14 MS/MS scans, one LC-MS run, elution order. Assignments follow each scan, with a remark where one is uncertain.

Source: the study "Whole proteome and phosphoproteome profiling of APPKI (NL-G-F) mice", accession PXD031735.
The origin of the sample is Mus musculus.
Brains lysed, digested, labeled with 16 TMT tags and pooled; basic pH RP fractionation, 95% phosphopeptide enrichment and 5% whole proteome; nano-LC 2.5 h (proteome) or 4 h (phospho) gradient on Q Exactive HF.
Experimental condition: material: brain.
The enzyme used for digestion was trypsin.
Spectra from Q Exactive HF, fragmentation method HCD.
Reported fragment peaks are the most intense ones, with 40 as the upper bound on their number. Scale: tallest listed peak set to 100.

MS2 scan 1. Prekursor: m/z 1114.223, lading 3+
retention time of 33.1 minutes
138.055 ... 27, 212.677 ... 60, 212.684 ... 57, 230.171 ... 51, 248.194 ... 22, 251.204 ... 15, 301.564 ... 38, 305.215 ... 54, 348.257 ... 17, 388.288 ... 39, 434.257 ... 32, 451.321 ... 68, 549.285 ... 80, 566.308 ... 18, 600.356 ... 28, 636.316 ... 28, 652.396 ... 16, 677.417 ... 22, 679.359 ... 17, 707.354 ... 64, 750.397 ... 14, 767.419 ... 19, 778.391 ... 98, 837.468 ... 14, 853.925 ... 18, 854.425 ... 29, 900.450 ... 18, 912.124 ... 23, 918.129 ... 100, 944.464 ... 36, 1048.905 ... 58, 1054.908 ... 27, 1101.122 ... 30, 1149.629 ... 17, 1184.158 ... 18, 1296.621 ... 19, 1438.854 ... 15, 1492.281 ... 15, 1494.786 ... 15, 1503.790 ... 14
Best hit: (tmtpro)-EN(deam)S(ph)AAPSPGRPQSAS(ph)PAK(tmtpro)EEQK(tmtpro) via the M+1 peak
Assignment confidence: 40%
Annotation: 549.285 -> b_2; 451.321 -> y_1; 305.215 -> intact tag; 944.464 -> b_7-H3PO4; 434.257 -> b_1; 837.468 -> y_4

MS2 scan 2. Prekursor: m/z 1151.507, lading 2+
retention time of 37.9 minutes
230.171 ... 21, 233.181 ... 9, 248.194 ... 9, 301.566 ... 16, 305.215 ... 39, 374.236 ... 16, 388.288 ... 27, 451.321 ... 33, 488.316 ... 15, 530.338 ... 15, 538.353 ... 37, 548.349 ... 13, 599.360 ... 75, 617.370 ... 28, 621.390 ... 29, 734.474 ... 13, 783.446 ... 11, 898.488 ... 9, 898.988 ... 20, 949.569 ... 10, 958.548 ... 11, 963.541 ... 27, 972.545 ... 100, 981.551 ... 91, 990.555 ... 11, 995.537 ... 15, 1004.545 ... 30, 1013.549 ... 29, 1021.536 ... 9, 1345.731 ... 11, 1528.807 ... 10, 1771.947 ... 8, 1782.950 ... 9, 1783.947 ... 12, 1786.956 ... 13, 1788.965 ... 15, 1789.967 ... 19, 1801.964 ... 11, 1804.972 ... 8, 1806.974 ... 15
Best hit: (tmtpro)-SRS(ph)PS(ph)T(ph)ESQLM(ox)SK(tmtpro)
Assignment confidence: 25%
Also possible: (tmtpro)-SRS(ph)PS(ph)TES(ph)QLM(ox)SK(tmtpro) - 25%; (tmtpro)-SRS(ph)PST(ph)ES(ph)QLM(ox)SK(tmtpro) - 10%; (tmtpro)-S(ph)RSPS(ph)T(ph)ESQLM(ox)SK(tmtpro) - 5%
These differ only in where the modification sits.
Annotation, taking the likeliest candidate: 305.215 -> intact tag; 538.353 -> y_2; 451.321 -> y_1; 621.390 -> y_3-CH4SO; 1013.549 -> y_6; 617.370 -> b_3-H3PO4; 530.338 -> b_2-H2O; 995.537 -> y_6-H2O; 548.349 -> b_2; 734.474 -> y_4-CH4SO; 949.569 -> y_6-CH4SO

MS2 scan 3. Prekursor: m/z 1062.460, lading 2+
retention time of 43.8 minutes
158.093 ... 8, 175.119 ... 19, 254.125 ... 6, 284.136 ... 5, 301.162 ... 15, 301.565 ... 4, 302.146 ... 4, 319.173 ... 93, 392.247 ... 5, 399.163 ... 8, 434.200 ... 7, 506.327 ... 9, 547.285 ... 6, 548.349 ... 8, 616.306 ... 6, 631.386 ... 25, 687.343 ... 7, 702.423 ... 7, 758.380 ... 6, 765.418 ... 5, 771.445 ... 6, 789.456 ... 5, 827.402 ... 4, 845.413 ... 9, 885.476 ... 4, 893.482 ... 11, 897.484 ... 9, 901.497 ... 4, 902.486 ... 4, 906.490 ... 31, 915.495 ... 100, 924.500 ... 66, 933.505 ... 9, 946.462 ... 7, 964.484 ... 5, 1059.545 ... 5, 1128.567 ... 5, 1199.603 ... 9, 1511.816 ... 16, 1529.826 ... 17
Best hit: (tmtpro)-SRT(ph)AS(ph)LTSAAS(ph)IDGSR
Assignment confidence: 90%
Modifications: a TMTpro tag on the N-terminus, phosphorylation on T3, phosphorylation on S5 and phosphorylation on S11
Annotation: 319.173 -> y_3; 631.386 -> b_3-H3PO4; 175.119 -> y_1; 301.162 -> y_3-H2O; 845.413 -> y_9-H3PO4; 158.093 -> y_1-NH3; 548.349 -> b_2; 687.343 -> y_7-H3PO4; 702.423 -> b_4-H3PO4; 946.462 -> y_10-H3PO4; 434.200 -> y_4; 547.285 -> y_5; 758.380 -> y_8-H3PO4; 616.306 -> y_6-H3PO4; 1059.545 -> y_11-H3PO4; 392.247 -> b_1; 302.146 -> y_3-NH3

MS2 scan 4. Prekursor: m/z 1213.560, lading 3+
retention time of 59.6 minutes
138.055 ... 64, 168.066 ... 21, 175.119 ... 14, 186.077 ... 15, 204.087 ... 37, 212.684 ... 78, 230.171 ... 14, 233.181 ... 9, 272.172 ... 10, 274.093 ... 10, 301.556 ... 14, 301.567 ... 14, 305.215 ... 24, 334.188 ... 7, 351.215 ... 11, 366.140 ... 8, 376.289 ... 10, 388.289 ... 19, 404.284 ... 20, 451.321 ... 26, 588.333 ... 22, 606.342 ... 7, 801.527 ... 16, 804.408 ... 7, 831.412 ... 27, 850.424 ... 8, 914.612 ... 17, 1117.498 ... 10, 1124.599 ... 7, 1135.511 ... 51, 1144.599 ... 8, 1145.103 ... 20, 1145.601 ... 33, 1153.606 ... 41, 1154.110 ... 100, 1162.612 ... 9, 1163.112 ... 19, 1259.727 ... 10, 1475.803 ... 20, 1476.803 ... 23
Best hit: (tmtpro)-VSDS(ph)ESEDPPRPQAS(ph)DSESEELPK(tmtpro)PR via the M+2 peak
Assignment confidence: 55%
Also possible: (tmtpro)-VSDSES(ph)EDPPRPQAS(ph)DSESEELPK(tmtpro)PR via the M+2 peak - 25%
These differ only in where the modification sits.
Annotation, taking the likeliest candidate: 1154.110 -> y_18-H3PO4(2+) iso1; 1135.511 -> b_8-H3PO4; 1153.606 -> y_18-H3PO4(2+); 305.215 -> intact tag; 1476.803 -> y_10 iso1; 588.333 -> b_3-H2O; 1475.803 -> y_10; 404.284 -> b_1; 914.612 -> y_5; 801.527 -> y_4; 175.119 -> y_1; 351.215 -> int. PPR; 272.172 -> y_2; 1259.727 -> y_8; 376.289 -> a_1; 804.408 -> b_5-H3PO4; 606.342 -> b_3

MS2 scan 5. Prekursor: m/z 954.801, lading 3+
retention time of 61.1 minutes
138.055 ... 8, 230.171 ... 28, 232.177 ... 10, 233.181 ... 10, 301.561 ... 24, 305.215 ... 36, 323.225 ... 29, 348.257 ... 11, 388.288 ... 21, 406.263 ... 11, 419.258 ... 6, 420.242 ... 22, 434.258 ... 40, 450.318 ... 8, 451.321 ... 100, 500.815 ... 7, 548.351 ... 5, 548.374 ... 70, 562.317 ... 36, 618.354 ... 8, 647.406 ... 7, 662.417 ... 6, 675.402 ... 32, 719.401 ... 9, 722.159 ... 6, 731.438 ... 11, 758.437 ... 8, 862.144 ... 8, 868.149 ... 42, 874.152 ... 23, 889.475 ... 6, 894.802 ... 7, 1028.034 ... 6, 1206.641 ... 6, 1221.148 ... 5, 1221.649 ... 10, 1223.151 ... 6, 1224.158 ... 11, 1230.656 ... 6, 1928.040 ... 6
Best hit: (tmtpro)-EQLM(ox)NS(ph)SLGSGTASLRS(ph)NPK(tmtpro) via the M+1 peak
Assignment confidence: 30%
Also possible: (tmtpro)-EQLM(ox)NSS(ph)LGSGTASLRS(ph)NPK(tmtpro) via the M+1 peak - 15%; (tmtpro)-EQLM(ox)NSSLGSGTAS(ph)LRS(ph)NPK(tmtpro) via the M+1 peak - 15%; (tmtpro)-EQLM(ox)NSSLGS(ph)GTASLRS(ph)NPK(tmtpro) via the M+1 peak - 5%
These differ only in where the modification sits.
Annotation, taking the likeliest candidate: 451.321 -> y_1; 548.374 -> y_2; 434.258 -> b_1; 305.215 -> intact tag; 562.317 -> b_2; 675.402 -> b_3; 731.438 -> y_4-H3PO4; 406.263 -> a_1; 758.437 -> b_4-CH4SO; 647.406 -> a_3; 500.815 -> y_6-H3PO4(2+); 662.417 -> y_3

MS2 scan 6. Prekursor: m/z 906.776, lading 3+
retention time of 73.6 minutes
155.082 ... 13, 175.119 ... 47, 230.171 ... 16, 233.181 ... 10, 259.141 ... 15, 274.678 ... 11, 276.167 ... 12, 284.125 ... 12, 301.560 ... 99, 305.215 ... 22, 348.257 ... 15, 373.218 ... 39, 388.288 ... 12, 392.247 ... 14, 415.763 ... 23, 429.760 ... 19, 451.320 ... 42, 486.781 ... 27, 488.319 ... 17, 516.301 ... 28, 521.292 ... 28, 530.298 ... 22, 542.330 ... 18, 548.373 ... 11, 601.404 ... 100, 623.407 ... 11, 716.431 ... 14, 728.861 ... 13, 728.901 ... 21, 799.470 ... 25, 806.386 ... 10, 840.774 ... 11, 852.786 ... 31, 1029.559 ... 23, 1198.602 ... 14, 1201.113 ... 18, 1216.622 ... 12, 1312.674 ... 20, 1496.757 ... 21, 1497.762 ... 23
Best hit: (tmtpro)-SRQS(ph)LNSPSPGETEM(ox)DLLVTR via the M+1 peak
Assignment confidence: 90%
Modifications: a TMTpro tag on the N-terminus, phosphorylation on S4 and oxidation on M15
Annotation: 601.404 -> y_5; 175.119 -> y_1; 373.218 -> b_4-H3PO4(2+); 486.781 -> b_6-H3PO4(2+); 799.470 -> y_7-CH4SO; 1029.559 -> y_9-CH4SO; 1497.762 -> y_14-CH4SO iso1; 305.215 -> intact tag; 530.298 -> b_7-H3PO4(2+); 1496.757 -> y_14-CH4SO; 1312.674 -> y_12-CH4SO; 429.760 -> b_5-H3PO4(2+); 488.319 -> y_4; 259.141 -> y_2-NH3; 716.431 -> y_6; 392.247 -> b_1; 284.125 -> int. PGE; 276.167 -> y_2; 274.678 -> b_2(2+)

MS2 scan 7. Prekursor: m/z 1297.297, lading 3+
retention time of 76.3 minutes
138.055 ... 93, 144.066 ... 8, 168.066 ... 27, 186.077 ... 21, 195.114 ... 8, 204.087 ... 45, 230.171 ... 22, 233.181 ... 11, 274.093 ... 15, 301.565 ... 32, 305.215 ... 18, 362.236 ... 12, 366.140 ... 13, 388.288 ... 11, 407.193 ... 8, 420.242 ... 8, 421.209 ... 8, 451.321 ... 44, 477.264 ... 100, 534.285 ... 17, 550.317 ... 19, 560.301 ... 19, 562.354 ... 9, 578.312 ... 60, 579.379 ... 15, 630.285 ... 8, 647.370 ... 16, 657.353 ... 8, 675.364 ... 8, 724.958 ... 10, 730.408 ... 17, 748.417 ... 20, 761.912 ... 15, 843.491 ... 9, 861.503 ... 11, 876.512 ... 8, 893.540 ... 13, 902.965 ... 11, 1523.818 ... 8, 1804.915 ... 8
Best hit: (tmtpro)-GDTPPPET(ph)ITDTNLETPSDTERQDQSVQK(tmtpro) via the M+2 peak
Assignment confidence: 60%
Also possible: (tmtpro)-GDTPPPETIT(ph)DTNLETPSDTERQDQSVQK(tmtpro) via the M+2 peak - 15%; (tmtpro)-GDTPPPETITDTNLET(ph)PSDTERQDQSVQK(tmtpro) via the M+2 peak - 5%
These differ only in where the modification sits.
Annotation, taking the likeliest candidate: 477.264 -> b_2; 578.312 -> b_3; 451.321 -> y_1; 550.317 -> a_3; 560.301 -> b_3-H2O; 305.215 -> intact tag; 647.370 -> a_4; 579.379 -> y_2; 761.912 -> y_10(2+); 893.540 -> y_5; 362.236 -> b_1; 562.354 -> y_2-NH3; 876.512 -> y_5-NH3; 195.114 -> int. PP; 421.209 -> int. PPPE; 657.353 -> b_4-H2O; 1804.915 -> y_13-NH3; 675.364 -> b_4

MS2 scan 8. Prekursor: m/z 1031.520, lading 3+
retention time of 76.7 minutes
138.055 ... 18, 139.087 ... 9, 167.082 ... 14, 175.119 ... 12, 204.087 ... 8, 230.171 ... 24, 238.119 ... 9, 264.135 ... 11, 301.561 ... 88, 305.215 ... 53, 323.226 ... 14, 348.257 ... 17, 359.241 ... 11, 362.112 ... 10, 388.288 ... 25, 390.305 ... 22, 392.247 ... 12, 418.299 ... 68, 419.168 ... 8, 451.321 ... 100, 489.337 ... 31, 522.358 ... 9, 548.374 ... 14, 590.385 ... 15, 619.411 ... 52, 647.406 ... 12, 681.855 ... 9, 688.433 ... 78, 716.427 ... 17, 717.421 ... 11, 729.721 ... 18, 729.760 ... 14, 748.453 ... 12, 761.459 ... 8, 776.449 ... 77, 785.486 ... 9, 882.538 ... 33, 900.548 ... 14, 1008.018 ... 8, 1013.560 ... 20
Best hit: (tmtpro)-LATGEPAS(ph)PHDSLGHSGLPPS(ph)PAK(tmtpro) via the M+1 peak
Assignment confidence: 70%
Also possible: (tmtpro)-LATGEPAS(ph)PHDSLGHS(ph)GLPPSPAK(tmtpro) via the M+1 peak - 10%
These differ only in where the modification sits.
Annotation, taking the likeliest candidate: 451.321 -> y_1; 688.433 -> y_4-H3PO4; 776.449 -> b_5; 418.299 -> b_1; 305.215 -> intact tag; 619.411 -> y_3; 882.538 -> y_6-H3PO4; 489.337 -> b_2; 390.305 -> a_1; 1013.560 -> b_8-H3PO4; 590.385 -> b_3; 647.406 -> b_4; 748.453 -> a_5; 362.112 -> int. PPS(ph); 681.855 -> b_11-H3PO4(2+); 522.358 -> y_2; 785.486 -> y_5-H3PO4

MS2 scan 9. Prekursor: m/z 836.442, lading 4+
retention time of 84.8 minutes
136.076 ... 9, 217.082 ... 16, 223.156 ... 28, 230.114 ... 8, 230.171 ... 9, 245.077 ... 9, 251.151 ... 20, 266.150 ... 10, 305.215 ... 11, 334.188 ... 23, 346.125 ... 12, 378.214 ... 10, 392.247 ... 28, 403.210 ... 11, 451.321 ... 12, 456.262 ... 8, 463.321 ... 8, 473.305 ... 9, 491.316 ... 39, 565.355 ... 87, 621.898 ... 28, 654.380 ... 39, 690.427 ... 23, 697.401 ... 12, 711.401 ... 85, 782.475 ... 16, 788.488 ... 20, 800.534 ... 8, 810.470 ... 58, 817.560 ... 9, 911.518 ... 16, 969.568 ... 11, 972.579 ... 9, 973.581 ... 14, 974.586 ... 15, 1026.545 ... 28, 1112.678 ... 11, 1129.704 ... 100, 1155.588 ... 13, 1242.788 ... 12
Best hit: (tmtpro)-SVYGVTDETQSQS(ph)PVHIPSQPIRK(tmtpro) via the M+1 peak
Assignment confidence: 75%
Also possible: (tmtpro)-SVYGVTDETQS(ph)QSPVHIPSQPIRK(tmtpro) via the M+1 peak - 15%; (tmtpro)-SVYGVTDET(ph)QSQSPVHIPSQPIRK(tmtpro) via the M+1 peak - 5%
These differ only in where the modification sits.
Annotation, taking the likeliest candidate: 1129.704 -> y_7; 565.355 -> y_7(2+); 711.401 -> b_4; 810.470 -> b_5; 491.316 -> b_2; 654.380 -> b_3; 223.156 -> int. HI-CO; 621.898 -> y_8(2+); 392.247 -> b_1; 1026.545 -> b_7; 334.188 -> int. PVH; 690.427 -> y_9(2+); 251.151 -> int. HI; 788.488 -> y_11(2+); 782.475 -> a_5; 911.518 -> b_6; 217.082 -> int. TD; 1155.588 -> b_8; 1242.788 -> y_8; 346.125 -> int. TDE; 451.321 -> y_1; 1112.678 -> y_7-NH3; 305.215 -> intact tag; 245.077 -> int. DE; 817.560 -> y_4; 136.076 -> imm. Y; 800.534 -> y_4-NH3; 463.321 -> a_2; 230.114 -> int. TQ

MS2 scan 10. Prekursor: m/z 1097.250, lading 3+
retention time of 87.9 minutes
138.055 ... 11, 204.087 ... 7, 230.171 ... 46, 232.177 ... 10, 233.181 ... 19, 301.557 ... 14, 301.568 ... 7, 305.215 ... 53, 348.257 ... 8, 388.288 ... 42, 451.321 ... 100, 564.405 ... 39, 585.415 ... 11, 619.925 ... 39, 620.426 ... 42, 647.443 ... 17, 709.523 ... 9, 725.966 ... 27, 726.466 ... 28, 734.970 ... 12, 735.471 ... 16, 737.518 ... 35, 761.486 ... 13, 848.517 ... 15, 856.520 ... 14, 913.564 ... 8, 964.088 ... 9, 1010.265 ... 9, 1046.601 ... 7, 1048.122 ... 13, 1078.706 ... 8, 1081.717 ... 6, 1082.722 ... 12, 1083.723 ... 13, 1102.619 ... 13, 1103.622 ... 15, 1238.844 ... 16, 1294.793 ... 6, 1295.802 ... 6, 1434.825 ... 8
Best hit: (tmtpro)-K(tmtpro)K(tmtpro)S(ph)PDFNLTGSQS(ph)NM(ox)LK(tmtpro) via the M+2 peak
Assignment confidence: 35%
Also possible: (tmtpro)-K(tmtpro)K(tmtpro)S(ph)PDFNLTGS(ph)QSNM(ox)LK(tmtpro) via the M+2 peak - 20%; (tmtpro)-K(tmtpro)K(tmtpro)S(ph)PDFNLT(ph)GSQSNM(ox)LK(tmtpro) via the M+2 peak - 15%
These differ only in where the modification sits.
Annotation, taking the likeliest candidate: 451.321 -> y_1; 305.215 -> intact tag; 620.426 -> b_3-H3PO4(2+) iso1; 564.405 -> y_2; 619.925 -> b_3-H3PO4(2+); 737.518 -> b_1; 726.466 -> b_5-H3PO4(2+) iso1; 725.966 -> b_5-H3PO4(2+); 647.443 -> y_3-CH4SO; 1238.844 -> b_3-H3PO4; 856.520 -> b_7-H3PO4(2+); 761.486 -> y_4-CH4SO; 585.415 -> b_2(2+); 709.523 -> a_1

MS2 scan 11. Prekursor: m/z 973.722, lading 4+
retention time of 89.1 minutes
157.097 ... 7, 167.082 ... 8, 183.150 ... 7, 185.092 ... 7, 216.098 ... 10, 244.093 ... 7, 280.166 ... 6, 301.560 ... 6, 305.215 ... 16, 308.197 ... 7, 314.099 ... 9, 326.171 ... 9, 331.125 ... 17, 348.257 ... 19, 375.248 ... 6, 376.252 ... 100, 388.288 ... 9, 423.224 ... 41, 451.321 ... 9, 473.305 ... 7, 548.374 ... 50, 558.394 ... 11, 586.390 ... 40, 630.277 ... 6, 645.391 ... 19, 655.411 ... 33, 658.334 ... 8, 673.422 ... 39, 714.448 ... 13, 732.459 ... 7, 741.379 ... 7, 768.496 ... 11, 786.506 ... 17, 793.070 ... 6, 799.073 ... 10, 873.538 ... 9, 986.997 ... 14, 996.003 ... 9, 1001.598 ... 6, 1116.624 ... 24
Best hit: [+304.2071]-APISLSQDPS[+79.9663]PPLNGSTTSC[+58.0055]GPDRRT[+79.9663]PSPK[+304.2071] via the M+2 peak
Assignment confidence: 35%
Also possible: [+304.2071]-APISLSQDPS[+79.9663]PPLNGSTTSC[+58.0055]GPDRRTPS[+79.9663]PK[+304.2071] via the M+2 peak - 20%; [+304.2071]-APISLSQDPS[+79.9663]PPLNGS[+79.9663]TTSC[+58.0055]GPDRRTPSPK[+304.2071] via the M+2 peak - 10%; [+304.2071]-APISLSQDPS[+79.9663]PPLNGSTTS[+79.9663]C[+58.0055]GPDRRTPSPK[+304.2071] via the M+2 peak - 5%
These differ only in where the modification sits.
Annotation, taking the likeliest candidate: 376.252 -> b_1; 548.374 -> y_2; 586.390 -> b_3; 673.422 -> b_4; 655.411 -> b_4-H2O; 1116.624 -> b_8; 348.257 -> a_1; 786.506 -> b_5; 331.125 -> int. SQD; 305.215 -> intact tag; 714.448 -> y_4-H2O; 558.394 -> a_3; 768.496 -> b_5-H2O; 216.098 -> int. SQ; 996.003 -> y_16-H3PO4(2+); 451.321 -> y_1; 873.538 -> b_6; 167.082 -> int. PS-H2O; 185.092 -> int. PS; 732.459 -> y_4; 473.305 -> b_2; 308.197 -> int. PPL; 244.093 -> int. QD; 157.097 -> int. PS-CO; 1001.598 -> b_7

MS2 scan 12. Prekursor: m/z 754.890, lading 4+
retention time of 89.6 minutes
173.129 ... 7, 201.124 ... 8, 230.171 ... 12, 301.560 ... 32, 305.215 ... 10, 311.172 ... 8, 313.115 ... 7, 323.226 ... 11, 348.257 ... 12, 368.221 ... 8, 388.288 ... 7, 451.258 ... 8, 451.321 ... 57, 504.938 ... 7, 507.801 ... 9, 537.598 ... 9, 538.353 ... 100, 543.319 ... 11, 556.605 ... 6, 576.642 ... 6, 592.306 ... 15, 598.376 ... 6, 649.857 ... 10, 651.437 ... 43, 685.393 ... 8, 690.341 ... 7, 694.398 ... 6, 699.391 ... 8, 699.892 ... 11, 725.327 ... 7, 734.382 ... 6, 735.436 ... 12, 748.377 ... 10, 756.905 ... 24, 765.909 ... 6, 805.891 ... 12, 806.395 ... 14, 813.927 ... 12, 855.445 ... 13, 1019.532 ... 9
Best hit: (tmtpro)-HRHPS(ph)LAS(ph)SGVN(deam)GGTQLSILSK(tmtpro) via the M+1 peak
Assignment confidence: 90%
Modifications: a TMTpro tag on the N-terminus, phosphorylation on S5, phosphorylation on S8, deamidation on N12 and a TMTpro tag on K22
Annotation: 538.353 -> y_2; 451.321 -> y_1; 651.437 -> y_3; 592.306 -> b_7(2+); 806.395 -> b_12-H3PO4(2+) iso1; 735.436 -> b_3; 805.891 -> b_12-H3PO4(2+); 543.319 -> b_7-H3PO4(2+); 748.377 -> b_11-H3PO4(2+); 305.215 -> intact tag; 507.801 -> b_6-H3PO4(2+); 451.258 -> b_5-H3PO4(2+); 368.221 -> b_3(2+); 201.124 -> int. LS; 173.129 -> int. LS-CO; 598.376 -> b_2

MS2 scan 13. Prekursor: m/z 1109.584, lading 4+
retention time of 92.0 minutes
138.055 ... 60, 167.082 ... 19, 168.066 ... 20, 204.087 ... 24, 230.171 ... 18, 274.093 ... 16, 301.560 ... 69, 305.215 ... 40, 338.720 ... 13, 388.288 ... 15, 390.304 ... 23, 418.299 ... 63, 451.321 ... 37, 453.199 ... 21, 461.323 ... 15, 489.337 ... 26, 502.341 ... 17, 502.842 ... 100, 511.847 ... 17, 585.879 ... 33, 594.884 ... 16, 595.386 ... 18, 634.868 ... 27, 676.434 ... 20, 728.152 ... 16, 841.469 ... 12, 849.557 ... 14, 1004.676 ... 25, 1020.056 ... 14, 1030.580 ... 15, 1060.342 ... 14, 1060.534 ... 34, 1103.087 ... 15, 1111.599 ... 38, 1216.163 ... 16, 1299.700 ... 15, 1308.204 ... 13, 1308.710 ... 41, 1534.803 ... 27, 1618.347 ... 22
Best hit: (tmtpro)-IAK(tmtpro)T(ph)PS(ph)PPEEPSPLPSPTASPNHTLAPASPAPVRPR via the M+2 peak
Assignment confidence: 30%
Also possible: (tmtpro)-IAK(tmtpro)T(ph)PSPPEEPS(ph)PLPSPTASPNHTLAPASPAPVRPR via the M+2 peak - 10%; (tmtpro)-IAK(tmtpro)TPS(ph)PPEEPS(ph)PLPSPTASPNHTLAPASPAPVRPR via the M+2 peak - 10%
These differ only in where the modification sits.
Annotation, taking the likeliest candidate: 502.842 -> b_4-H3PO4(2+); 418.299 -> b_1; 1308.710 -> y_26(2+) iso1; 305.215 -> intact tag; 634.868 -> b_6-H3PO4(2+); 489.337 -> b_2; 1004.676 -> b_4-H3PO4; 390.304 -> a_1; 453.199 -> int. PPEE; 1216.163 -> y_24(2+); 1030.580 -> y_10-NH3; 1299.700 -> y_26-NH3(2+); 461.323 -> b_3(2+); 1308.204 -> y_26(2+)

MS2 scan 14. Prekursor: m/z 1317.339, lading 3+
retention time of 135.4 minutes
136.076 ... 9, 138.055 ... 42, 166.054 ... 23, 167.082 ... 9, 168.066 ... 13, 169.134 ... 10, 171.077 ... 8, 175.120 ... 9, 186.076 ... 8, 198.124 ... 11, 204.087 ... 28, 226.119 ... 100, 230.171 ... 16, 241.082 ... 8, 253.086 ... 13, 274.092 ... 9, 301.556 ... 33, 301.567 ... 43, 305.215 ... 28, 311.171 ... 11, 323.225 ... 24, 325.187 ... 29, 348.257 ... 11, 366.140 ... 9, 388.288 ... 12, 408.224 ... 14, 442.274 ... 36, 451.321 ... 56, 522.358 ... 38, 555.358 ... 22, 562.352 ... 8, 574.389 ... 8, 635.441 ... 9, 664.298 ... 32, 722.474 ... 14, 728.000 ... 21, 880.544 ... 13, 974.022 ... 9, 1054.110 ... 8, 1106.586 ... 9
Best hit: (tmtpro)-HLSNVSSTGSIDM(ox)VDS(ph)PQLATLADEVSASLAK(tmtpro) via the M+2 peak
Assignment confidence: 35%
Also possible: (tmtpro)-HLSNVSSTGSIDM(ox)VDSPQLAT(ph)LADEVSASLAK(tmtpro) via the M+2 peak - 5%
These differ only in where the modification sits.
Annotation, taking the likeliest candidate: 451.321 -> y_1; 522.358 -> y_2; 442.274 -> b_1; 305.215 -> intact tag; 555.358 -> b_2; 722.474 -> y_4; 880.544 -> y_6; 635.441 -> y_3